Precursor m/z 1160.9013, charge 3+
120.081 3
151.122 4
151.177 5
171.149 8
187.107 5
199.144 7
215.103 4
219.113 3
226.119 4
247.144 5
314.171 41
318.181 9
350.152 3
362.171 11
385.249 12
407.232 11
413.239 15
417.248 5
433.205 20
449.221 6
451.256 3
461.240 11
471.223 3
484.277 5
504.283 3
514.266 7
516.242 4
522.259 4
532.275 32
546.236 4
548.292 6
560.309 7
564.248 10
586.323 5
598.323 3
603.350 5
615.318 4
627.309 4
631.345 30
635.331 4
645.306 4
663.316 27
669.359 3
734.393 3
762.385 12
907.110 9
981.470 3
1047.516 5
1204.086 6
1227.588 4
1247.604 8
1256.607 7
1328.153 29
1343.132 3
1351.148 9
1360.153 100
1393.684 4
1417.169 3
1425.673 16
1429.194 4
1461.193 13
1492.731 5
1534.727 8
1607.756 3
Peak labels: 407.232 y3, 522.259 y4, 981.470 y8, 1256.607 y10, 1492.731 y12, 1607.756 y13, 1204.086 y22++, 1247.604 y23++, 1360.153 y25++, 1425.673 y26++, 1461.193 y27++, 1534.727 y28++, 199.144 b2, 314.171 b3, 413.239 b4, 560.309 b5, 631.345 b6, 762.385 b7, 1328.153 y25-CH4SO++, 1351.148 y25-H2O++, 1393.684 y26-CH4SO++, 1417.169 y26-NH3++, 1429.194 y27-CH4SO++, 171.149 a2, 603.350 a6, 734.393 a7, 187.107 internal VS, 215.103 internal VD, 219.113 internal FA, 226.119 internal PQ, 247.144 internal VF, 318.181 internal VFA, 350.152 internal FAM, 362.171 internal DVF, 433.205 internal DVFA, 449.221 internal VFAM, 461.240 internal VDVF, 471.223 internal PQSGT, 120.081 imm(F)
Leading candidate: VVDVFAMPQSGTGVSVEAVDHVFQTNMLDM[Oxidation]LK
Match confidence: good
PTMs: oxidation on M30 | Formula: C152H242N38O49S3 | Monoisotopic mass: 3479.6775 Da | Error: +1.3 ppm | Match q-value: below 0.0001 | Measured neutral mass: 3479.682 Da

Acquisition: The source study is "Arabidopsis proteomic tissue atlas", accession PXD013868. The sample was obtained from Arabidopsis thaliana. Sample details: strain: Columbia-0; genotype: wild type. Enzymatic digestion was performed using trypsin. The instrument was Q Exactive HF, and the fragmentation method was HCD.